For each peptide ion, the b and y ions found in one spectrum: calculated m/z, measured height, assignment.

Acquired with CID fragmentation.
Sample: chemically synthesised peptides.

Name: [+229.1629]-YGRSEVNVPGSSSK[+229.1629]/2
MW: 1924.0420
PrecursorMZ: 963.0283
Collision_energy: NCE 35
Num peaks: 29
376.2757 6 y(1)
393.2336 1 b(1)
463.3078 3 y(2)
518.2747 2 b(7)^2
550.3398 5 y(3)
606.3561 4 b(3)
637.3718 4 y(4)
688.3620 2 b(11)^2
693.3881 2 b(4)
694.3933 5 y(5)
731.8781 1 b(12)^2
738.4044 1 y(12)^2
766.9152 4 y(13)^2
791.4460 100 y(6)
822.4307 13 b(5)
890.5145 11 y(7)
921.4991 6 b(6)
1004.5574 6 y(8)
1035.5421 15 b(7)
1103.6259 10 y(9)
1134.6105 35 b(8)
1231.6632 2 b(9)
1232.6685 3 y(10)
1288.6847 2 b(10)
1319.7004 5 y(11)
1375.7168 3 b(11)
1462.7488 2 b(12)
1532.8230 2 y(13)
1549.7808 3 b(13)

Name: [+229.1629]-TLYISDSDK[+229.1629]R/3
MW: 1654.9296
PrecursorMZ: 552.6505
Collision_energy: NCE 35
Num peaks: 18
175.1190 2 y(1)
266.6920 100 y(2)^2
324.2055 1 y(3)^2
331.2179 2 b(1)
367.7216 31 y(4)^2
425.2350 1 y(5)^2
444.3019 3 b(2)
525.2931 1 y(7)^2
532.3768 3 y(2)
606.8247 2 y(8)^2
607.3653 9 b(3)
663.3668 4 y(9)^2
720.4493 6 b(4)
734.4358 1 y(4)
741.4162 8 b(9)^2
807.4814 2 b(5)
922.5083 26 b(6)
1124.5673 23 b(8)

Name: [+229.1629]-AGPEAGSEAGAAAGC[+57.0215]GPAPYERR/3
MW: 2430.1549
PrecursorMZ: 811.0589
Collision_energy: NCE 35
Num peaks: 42
230.6350 4 y(3)^2
301.2073 9 b(1)
331.2201 13 y(2)
358.2288 5 b(2)
360.6930 5 y(5)^2
444.7379 8 y(7)^2
455.2816 7 b(3)
460.2627 3 y(3)
473.2487 13 y(8)^2
553.2640 4 y(9)^2
581.7747 14 y(10)^2
584.3242 26 b(4)
617.2933 11 y(11)^2
623.3260 3 y(4)
652.8118 4 y(12)^2
655.3613 24 b(5)
688.3304 12 y(13)^2
712.3827 20 b(6)
716.8411 21 y(14)^2
720.3787 9 y(5)
752.3597 100 y(15)^2
791.4158 28 y(6)
799.4147 17 b(7)
888.4686 17 y(7)
924.4263 71 y(19)^2
928.4573 41 b(8)
988.9476 4 y(20)^2
999.4944 9 b(9)
1037.4740 33 y(21)^2
1056.5159 12 b(10)
1065.9847 71 y(22)^2
1105.5208 1 y(9)
1127.5530 12 b(11)
1129.0289 46 b(22)^2
1162.5422 3 y(10)
1198.5901 17 b(12)
1233.5793 3 y(11)
1269.6273 8 b(13)
1326.6487 5 b(14)
1486.6793 11 b(15)
1543.7008 8 b(16)
1711.7908 5 b(18)

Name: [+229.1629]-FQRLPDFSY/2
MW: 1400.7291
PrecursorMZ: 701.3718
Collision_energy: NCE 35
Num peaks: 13
269.1132 2 y(2)
387.7448 3 b(4)^2
416.1816 1 y(3)
436.2712 4 b(5)^2
493.7847 100 b(6)^2
567.3189 10 b(7)^2
610.8349 37 b(8)^2
628.2613 11 y(5)
661.3983 6 b(3)
741.3454 3 y(6)
774.4824 15 b(4)
986.5621 5 b(6)
1133.6305 3 b(7)

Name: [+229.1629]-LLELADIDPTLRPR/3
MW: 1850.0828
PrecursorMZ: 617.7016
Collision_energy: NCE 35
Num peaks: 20
272.1717 3 y(2)
343.2543 1 b(1)
370.2323 100 y(6)^2
428.2728 2 y(3)
456.3383 1 b(2)
484.2878 31 y(8)^2
541.3569 2 y(4)
585.3809 7 b(3)
633.8619 4 y(11)^2
642.4045 2 y(5)
698.4650 5 b(4)
739.4573 6 y(6)
754.9252 2 y(13)^2
769.5021 3 b(5)
790.4665 4 b(12)^2
838.9929 2 b(13)^2
854.4843 1 y(7)
884.5291 28 b(6)
997.6131 2 b(7)
1112.6400 37 b(8)

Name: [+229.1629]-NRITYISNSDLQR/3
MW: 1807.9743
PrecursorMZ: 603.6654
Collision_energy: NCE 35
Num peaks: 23
175.1190 2 y(1)
250.6608 2 b(2)^2
344.2131 1 b(1)
357.7266 2 b(4)^2
416.2616 29 y(3)
439.2583 3 b(5)^2
495.8003 6 b(6)^2
531.2885 3 y(4)
539.3163 4 b(7)^2
548.2751 2 y(9)^2
596.3378 3 b(8)^2
618.3206 3 y(5)
639.8538 3 b(9)^2
697.3673 100 b(10)^2
732.3635 4 y(6)
733.3915 2 y(12)^2
753.9093 9 b(11)^2
817.9386 14 b(12)^2
819.3955 18 y(7)
877.5093 2 b(5)
932.4796 3 y(8)
990.5934 2 b(6)
1095.5430 1 y(9)

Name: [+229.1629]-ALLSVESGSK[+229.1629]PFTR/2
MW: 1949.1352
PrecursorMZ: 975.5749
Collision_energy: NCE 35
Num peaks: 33
301.2073 19 b(1)
414.2914 67 b(2)
423.2350 10 y(3)
520.2878 45 y(4)
527.3754 52 b(3)
554.8193 7 y(8)^2
614.4075 36 b(4)
619.3406 7 y(9)^2
668.8748 14 y(10)^2
712.3907 7 y(11)^2
713.4759 24 b(5)
715.9346 50 b(10)^2
764.4610 29 b(11)^2
768.9328 12 y(12)^2
825.4749 26 y(13)^2
837.9952 5 b(12)^2
842.5185 74 b(6)
877.5457 24 y(5)
888.5190 31 b(13)^2
929.5505 62 b(7)
964.5778 10 y(6)
1021.5992 31 y(7)
1073.6040 5 b(9)
1108.6312 100 y(8)
1237.6738 60 y(9)
1336.7422 33 y(10)
1423.7743 95 y(11)
1430.8619 26 b(10)
1527.9147 5 b(11)
1536.8583 36 y(12)
1649.9424 33 y(13)
1674.9830 2 b(12)
1776.0308 33 b(13)

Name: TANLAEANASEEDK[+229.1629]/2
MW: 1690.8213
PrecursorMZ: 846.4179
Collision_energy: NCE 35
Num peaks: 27
287.1350 10 b(3)
376.2757 43 y(1)
400.2191 15 b(4)
471.2562 25 b(5)
491.3027 44 y(2)
511.2536 2 y(7)^2
600.2988 33 b(6)
611.2935 5 y(9)^2
620.3453 57 y(3)
671.3359 30 b(7)
703.3541 18 y(11)^2
749.3879 51 y(4)
760.3755 52 y(12)^2
785.3788 28 b(8)
836.4199 93 y(5)
856.4159 38 b(9)
907.4570 74 y(6)
943.4479 11 b(10)
1021.4999 100 y(7)
1072.4906 15 b(11)
1092.5371 87 y(8)
1201.5331 23 b(12)
1221.5796 71 y(9)
1292.6167 41 y(10)
1316.5601 23 b(13)
1405.7008 5 y(11)
1519.7438 5 y(12)

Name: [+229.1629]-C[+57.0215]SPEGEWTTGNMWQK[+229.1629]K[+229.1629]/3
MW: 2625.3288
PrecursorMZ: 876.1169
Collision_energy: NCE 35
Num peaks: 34
367.2704 4 y(2)^2
376.2757 27 y(1)
390.2009 21 b(1)
431.2997 8 y(3)^2
477.2329 19 b(2)
524.3394 15 y(4)^2
589.8596 17 y(5)^2
646.8811 8 y(6)^2
675.3918 29 y(7)^2
703.3282 40 b(4)
725.9156 25 y(8)^2
733.5336 25 y(2)
760.3497 19 b(5)
776.4395 19 y(9)^2
861.5922 46 y(3)
869.4792 4 y(10)^2
889.3923 44 b(6)
934.0005 6 y(11)^2
962.5112 40 y(12)^2
1027.0325 6 y(13)^2
1047.6715 35 y(4)
1075.4716 100 b(7)
1119.0750 54 y(15)^2
1126.0375 38 b(15)^2
1176.5193 12 b(8)
1178.7120 10 y(5)
1277.5670 8 b(9)
1292.7549 8 y(6)
1334.5884 2 b(10)
1349.7764 10 y(7)
1448.6313 8 b(11)
1450.8241 10 y(8)
1551.8717 6 y(9)
1579.6719 6 b(12)

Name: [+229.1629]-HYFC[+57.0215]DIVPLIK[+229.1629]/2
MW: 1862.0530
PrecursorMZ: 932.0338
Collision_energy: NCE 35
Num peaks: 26
367.2291 13 b(1)
376.2757 23 y(1)
476.7129 5 b(5)^2
489.3598 12 y(2)
530.2924 13 b(2)
533.2549 2 b(6)^2
582.7891 2 b(7)^2
593.8570 1 y(8)^2
602.4438 3 y(3)
677.3608 11 b(3)
687.8575 17 b(9)^2
699.4966 100 y(4)
744.3995 1 b(10)^2
798.5651 22 y(5)
837.3915 6 b(4)
911.6491 31 y(6)
952.4185 50 b(5)
1026.6760 7 y(7)
1065.5026 33 b(6)
1164.5709 69 b(7)
1186.7067 11 y(8)
1261.6237 1 b(8)
1333.7751 18 y(9)
1374.7078 7 b(9)
1487.7919 12 b(10)
1496.8385 15 y(10)

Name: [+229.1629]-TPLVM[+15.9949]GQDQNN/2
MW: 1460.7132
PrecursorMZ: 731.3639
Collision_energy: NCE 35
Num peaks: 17
247.1037 7 y(2)
331.2179 47 b(1)
375.1623 4 y(3)
428.2707 1 b(2)
490.1892 16 y(4)
541.3547 58 b(3)
618.2478 7 y(5)
640.4232 100 b(4)
675.2693 42 y(6)
787.4586 48 b(5)
822.3047 50 y(7)
844.4800 5 b(6)
921.3730 34 y(8)
972.5386 34 b(7)
1087.5656 10 b(8)
1131.5099 44 y(10)
1215.6241 19 b(9)

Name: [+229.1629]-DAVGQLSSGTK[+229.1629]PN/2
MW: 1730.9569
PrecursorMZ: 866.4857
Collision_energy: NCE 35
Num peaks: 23
345.1971 13 b(1)
416.2343 11 b(2)
515.3027 14 b(3)
572.3242 6 b(4)
587.3714 3 y(3)
688.4191 2 y(4)
700.3827 17 b(5)
745.4406 5 y(5)
751.9326 100 b(11)^2
800.4590 12 b(12)^2
813.4668 17 b(6)
832.4726 9 y(6)
900.4988 8 b(7)
919.5046 13 y(7)
987.5308 5 b(8)
1032.5887 8 y(8)
1044.5522 3 b(9)
1145.6000 5 b(10)
1160.6472 2 y(9)
1217.6687 12 y(10)
1316.7372 4 y(11)
1387.7743 6 y(12)
1502.8579 4 b(11)

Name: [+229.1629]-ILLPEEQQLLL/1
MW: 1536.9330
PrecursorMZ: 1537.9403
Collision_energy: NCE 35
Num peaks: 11
456.3383 4 b(2)
569.4224 16 b(3)
795.5178 6 b(5)
924.5604 10 b(6)
969.5251 10 y(8)
1052.6189 11 b(7)
1082.6093 3 y(9)
1180.6775 28 b(8)
1195.6932 1 y(10)
1293.7616 64 b(9)
1406.8456 100 b(10)

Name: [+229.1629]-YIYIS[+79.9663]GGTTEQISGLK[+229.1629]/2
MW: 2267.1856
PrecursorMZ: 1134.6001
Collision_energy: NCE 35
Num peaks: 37
376.2757 29 y(1)
393.2336 13 b(1)
489.3598 7 y(2)
506.3176 31 b(2)
546.3813 19 y(3)
552.8267 3 y(8)^2
603.3506 4 y(9)^2
631.8613 4 y(10)^2
633.4133 27 y(4)
660.3721 4 y(11)^2
669.3809 31 b(3)
743.8712 5 y(12)^2
746.4974 17 y(5)
782.4650 39 b(4)
800.4133 8 y(13)^2
874.5559 25 y(6)
938.4869 8 y(15)^2
949.4634 10 b(5)
1003.5985 30 y(7)
1006.4848 25 b(6)
1063.5062 51 b(7)
1104.6462 100 y(8)
1164.5540 7 b(8)
1205.6938 14 y(9)
1262.7153 12 y(10)
1265.6017 9 b(9)
1319.7368 51 y(11)
1394.6443 8 b(10)
1486.7352 17 y(12)
1522.7028 10 b(11)
1599.8192 8 y(13)
1635.7869 7 b(12)
1722.8188 3 b(13)
1762.8826 7 y(14)
1779.8403 5 b(14)
1875.9667 7 y(15)
1892.9244 6 b(15)